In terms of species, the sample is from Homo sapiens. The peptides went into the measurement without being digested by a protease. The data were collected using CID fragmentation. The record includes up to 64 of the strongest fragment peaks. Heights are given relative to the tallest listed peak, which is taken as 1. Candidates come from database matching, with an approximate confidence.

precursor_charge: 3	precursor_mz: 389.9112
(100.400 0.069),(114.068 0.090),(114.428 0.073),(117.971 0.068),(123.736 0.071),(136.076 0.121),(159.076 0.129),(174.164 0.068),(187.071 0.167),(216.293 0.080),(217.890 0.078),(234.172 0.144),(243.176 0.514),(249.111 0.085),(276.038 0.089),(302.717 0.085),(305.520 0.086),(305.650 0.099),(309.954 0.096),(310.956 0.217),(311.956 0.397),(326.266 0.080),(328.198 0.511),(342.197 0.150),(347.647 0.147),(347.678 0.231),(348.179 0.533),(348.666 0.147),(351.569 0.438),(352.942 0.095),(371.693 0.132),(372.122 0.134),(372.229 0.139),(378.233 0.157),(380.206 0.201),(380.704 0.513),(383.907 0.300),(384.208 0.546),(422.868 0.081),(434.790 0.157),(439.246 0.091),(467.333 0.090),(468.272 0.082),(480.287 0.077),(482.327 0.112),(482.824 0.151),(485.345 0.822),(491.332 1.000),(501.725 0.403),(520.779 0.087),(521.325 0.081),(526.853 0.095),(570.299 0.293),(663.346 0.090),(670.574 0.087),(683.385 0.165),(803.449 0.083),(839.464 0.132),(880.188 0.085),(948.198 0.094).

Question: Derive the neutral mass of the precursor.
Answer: 1166.712 Da, from (m/z − 1.00728) × 3.

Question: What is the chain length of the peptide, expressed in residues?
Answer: It contains 11 residues.

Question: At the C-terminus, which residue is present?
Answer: K (lysine).

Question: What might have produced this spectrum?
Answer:
1) DAIRGGLPKLK (near certain, 99%)

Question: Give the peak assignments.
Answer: 485.345: y4 | 243.176: y4^2+ | 434.790: y8^2+ | 491.332: y9^2+ | 526.853: y10^2+ | 351.569: y10^3+ | 187.071: b2 | 570.299: b6 | 683.385: b7 | 342.197: b7^2+ | 467.333: y4-H2O | 482.824: y9-NH3^2+ | 159.076: a2 | 383.907: precursor-H2O^3+